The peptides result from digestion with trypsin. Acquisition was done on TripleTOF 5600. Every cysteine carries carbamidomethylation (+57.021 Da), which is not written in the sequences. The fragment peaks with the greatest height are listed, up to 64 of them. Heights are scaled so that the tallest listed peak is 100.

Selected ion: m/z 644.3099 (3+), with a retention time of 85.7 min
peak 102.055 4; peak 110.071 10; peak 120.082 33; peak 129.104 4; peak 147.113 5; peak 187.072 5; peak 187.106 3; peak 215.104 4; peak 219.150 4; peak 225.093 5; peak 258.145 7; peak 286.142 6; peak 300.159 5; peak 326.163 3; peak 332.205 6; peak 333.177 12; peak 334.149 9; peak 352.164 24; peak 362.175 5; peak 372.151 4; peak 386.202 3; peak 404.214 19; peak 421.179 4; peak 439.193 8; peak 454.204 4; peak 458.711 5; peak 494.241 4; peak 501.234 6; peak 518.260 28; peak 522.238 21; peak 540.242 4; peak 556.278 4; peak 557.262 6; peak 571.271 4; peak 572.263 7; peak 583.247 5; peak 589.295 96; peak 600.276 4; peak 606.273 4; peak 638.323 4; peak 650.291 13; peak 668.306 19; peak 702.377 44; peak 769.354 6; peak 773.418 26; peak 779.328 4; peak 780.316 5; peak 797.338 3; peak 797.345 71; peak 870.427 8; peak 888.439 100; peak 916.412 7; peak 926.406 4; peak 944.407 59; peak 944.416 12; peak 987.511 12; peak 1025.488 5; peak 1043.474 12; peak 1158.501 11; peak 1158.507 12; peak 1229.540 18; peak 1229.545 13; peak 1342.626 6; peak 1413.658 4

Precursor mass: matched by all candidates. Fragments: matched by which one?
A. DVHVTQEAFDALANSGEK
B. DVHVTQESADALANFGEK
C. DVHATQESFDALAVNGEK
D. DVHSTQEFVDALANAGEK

It's D: DVHSTQEFVDALANAGEK.

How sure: 0.99
Interpreted peaks: 102.055 imm. E, 110.071 imm. H, 120.082 imm. F, 147.113 y(1), 187.072 int DA, 187.106 a(2), 215.104 b(2), 258.145 y(2)-H2O, 286.142 y(6)-H2O²⁺, 333.177 y(3), 334.149 b(3)-H2O, 352.164 b(3), 372.151 int NAGE, 386.202 y(4)-H2O, 404.214 y(4), 421.179 b(4)-H2O, 439.193 b(4), 454.204 int HSTQ, 501.234 y(5)-NH3, 518.260 y(5), 522.238 b(9)²⁺, 540.242 b(5), 572.263 y(6)-NH3, 589.295 y(6), 606.273 b(11)-H2O²⁺, 650.291 b(6)-H2O, 668.306 b(6), 702.377 y(7), 773.418 y(8), 779.328 b(7)-H2O, 780.316 b(7)-NH3, 797.345 b(7), 870.427 y(9)-H2O, 888.439 y(9), 916.412 a(8), 926.406 b(8)-H2O, 944.407 b(8), 987.511 y(10), 1043.474 b(9), 1158.507 b(10), 1229.545 b(11), 1342.626 b(12), 1413.658 b(13)